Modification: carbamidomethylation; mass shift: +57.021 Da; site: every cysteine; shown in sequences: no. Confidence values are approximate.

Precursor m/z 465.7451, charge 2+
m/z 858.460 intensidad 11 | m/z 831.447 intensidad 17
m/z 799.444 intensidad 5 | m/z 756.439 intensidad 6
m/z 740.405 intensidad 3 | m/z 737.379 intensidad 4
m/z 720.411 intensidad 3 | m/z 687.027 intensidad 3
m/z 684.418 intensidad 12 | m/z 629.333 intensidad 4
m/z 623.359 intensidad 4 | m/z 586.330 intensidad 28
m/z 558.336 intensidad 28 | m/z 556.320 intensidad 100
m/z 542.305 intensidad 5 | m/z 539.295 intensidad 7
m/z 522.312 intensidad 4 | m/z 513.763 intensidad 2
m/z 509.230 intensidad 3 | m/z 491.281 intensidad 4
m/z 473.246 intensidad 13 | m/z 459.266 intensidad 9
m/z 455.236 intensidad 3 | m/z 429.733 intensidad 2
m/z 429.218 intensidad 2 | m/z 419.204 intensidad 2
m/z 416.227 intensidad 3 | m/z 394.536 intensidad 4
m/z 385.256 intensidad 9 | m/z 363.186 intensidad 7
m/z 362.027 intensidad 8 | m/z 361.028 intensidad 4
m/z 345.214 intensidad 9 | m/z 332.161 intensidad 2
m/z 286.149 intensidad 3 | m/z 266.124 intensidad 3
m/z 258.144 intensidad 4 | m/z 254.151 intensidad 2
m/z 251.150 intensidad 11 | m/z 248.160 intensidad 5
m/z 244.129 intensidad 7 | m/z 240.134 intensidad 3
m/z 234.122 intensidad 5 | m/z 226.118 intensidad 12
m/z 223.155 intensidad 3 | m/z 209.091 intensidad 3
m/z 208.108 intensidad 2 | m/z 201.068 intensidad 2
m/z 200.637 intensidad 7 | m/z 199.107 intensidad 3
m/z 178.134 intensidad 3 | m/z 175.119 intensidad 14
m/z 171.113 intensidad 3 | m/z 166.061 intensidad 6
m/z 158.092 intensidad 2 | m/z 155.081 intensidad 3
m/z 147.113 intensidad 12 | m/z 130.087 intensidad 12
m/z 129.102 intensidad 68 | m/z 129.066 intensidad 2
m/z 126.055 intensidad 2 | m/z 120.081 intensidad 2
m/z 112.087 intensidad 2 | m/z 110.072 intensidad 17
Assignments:
immonium R-NH3 112.087
y1-NH3 158.092
y1 175.119
internal-PGV 254.151
y2-NH3 286.149
y4 459.266
y5-NH3 539.295
y5 556.320
y6 684.418
y7 799.444
Top candidate: MDKPGVQR
Confidence: very strong
Runners-up: n/a
Molecular formula: C38H67N13O12S
Intensity explained: 28%
Bonds covered: 5 of 7
Organism: Apis mellifera

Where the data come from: Species sampled: Apis mellifera. Protease used: trypsin. What were the spectra measured on? Q Exactive.